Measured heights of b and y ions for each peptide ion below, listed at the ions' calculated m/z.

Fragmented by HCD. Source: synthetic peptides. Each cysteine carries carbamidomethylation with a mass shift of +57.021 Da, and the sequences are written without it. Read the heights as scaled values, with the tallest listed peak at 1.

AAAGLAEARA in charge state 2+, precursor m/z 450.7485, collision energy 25
BEGIN PEAKS
143.081; 0.82 "b2"
214.119; 0.27 "b3"
246.156; 0.04 "y2"
259.140; 0.01 "y5++"
271.140; 0.29 "b4"
315.682; 0.19 "y6++"
317.193; 0.25 "y3"
344.193; 0.05 "y7++"
379.711; 0.26 "y8++"
384.224; 0.21 "b5"
406.225; 0.04 "b9++"
415.230; 0.06 "y9++"
446.236; 0.37 "y4"
455.261; 0.04 "b6"
517.273; 1.00 "y5"
584.304; 0.01 "b7"
630.357; 0.17 "y6"
655.341; 0.01 "b8"
687.378; 0.50 "y7"
758.416; 0.44 "y8"
811.442; 0.01 "b9"
829.453; 0.02 "y9"
END PEAKS

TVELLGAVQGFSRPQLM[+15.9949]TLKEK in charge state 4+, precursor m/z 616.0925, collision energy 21
BEGIN PEAKS
147.113; 0.03 "y1"
201.123; 0.51 "b2"
330.166; 0.18 "b3"
443.250; 0.15 "b4"
517.617; 0.03 "y13+++"
552.310; 0.02 "y9++"
556.334; 0.11 "b5"
560.303; 0.17 "y14+++"
593.326; 0.19 "y15+++"
613.356; 0.02 "b6"
617.005; 0.42 "y16+++"
636.012; 0.61 "y17+++"
673.707; 0.48 "y18+++"
673.877; 0.07 "y11++"
684.393; 0.12 "b7"
711.401; 0.24 "y19+++"
747.411; 0.11 "y12++"
754.416; 1.00 "y20+++"
775.922; 0.47 "y13++"
783.461; 0.04 "b8"
787.438; 0.04 "y21+++"
839.951; 0.30 "y14++"
889.485; 0.07 "y15++"
953.514; 0.08 "y17++"
1010.056; 0.03 "y18++"
END PEAKS

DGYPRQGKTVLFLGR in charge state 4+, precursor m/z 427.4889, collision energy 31
BEGIN PEAKS
173.056; 0.08 "b2"
173.116; 0.02 "y3++"
175.119; 0.28 "y1"
232.140; 0.63 "y2"
246.650; 0.06 "y4++"
303.192; 0.01 "y5++"
336.119; 0.05 "b3"
345.224; 1.00 "y3"
457.945; 0.39 "y12+++"
492.293; 0.99 "y4"
502.251; 0.07 "b9++"
512.300; 0.06 "y13+++"
531.307; 0.09 "y14+++"
551.786; 0.06 "b10++"
605.377; 0.45 "y5"
608.328; 0.02 "b11++"
686.415; 0.12 "y12++"
704.445; 0.11 "y6"
774.353; 0.02 "b7"
805.493; 0.07 "y7"
902.448; 0.03 "b8"
END PEAKS

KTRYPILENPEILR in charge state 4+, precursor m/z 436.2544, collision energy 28
BEGIN PEAKS
175.119; 0.11 "y1"
201.147; 0.01 "y3++"
288.203; 0.22 "y2"
314.195; 0.63 "y5++"
334.531; 0.01 "b8+++"
372.545; 0.01 "b9+++"
380.229; 0.12 "b6++"
401.287; 0.76 "y3"
435.738; 0.03 "y7++"
436.771; 0.34 "b7++"
492.280; 0.03 "y8++"
501.293; 0.38 "b8++"
530.330; 0.25 "y4"
549.314; 0.06 "b4"
558.314; 1.00 "b9++"
606.840; 0.05 "b10++"
627.382; 0.11 "y5"
671.362; 0.06 "b11++"
759.451; 0.06 "b6"
872.535; 0.02 "b7"
1001.578; 0.03 "b8"
1115.621; 0.01 "b9"
END PEAKS

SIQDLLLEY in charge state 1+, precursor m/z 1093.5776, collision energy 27
BEGIN PEAKS
201.123; 0.07 "b2"
311.124; 0.05 "y2"
329.182; 0.17 "b3"
444.209; 0.72 "b4"
557.293; 1.00 "b5"
650.376; 0.02 "y5"
670.377; 0.94 "b6"
783.461; 0.32 "b7"
893.461; 0.03 "y7"
912.504; 0.16 "b8"
END PEAKS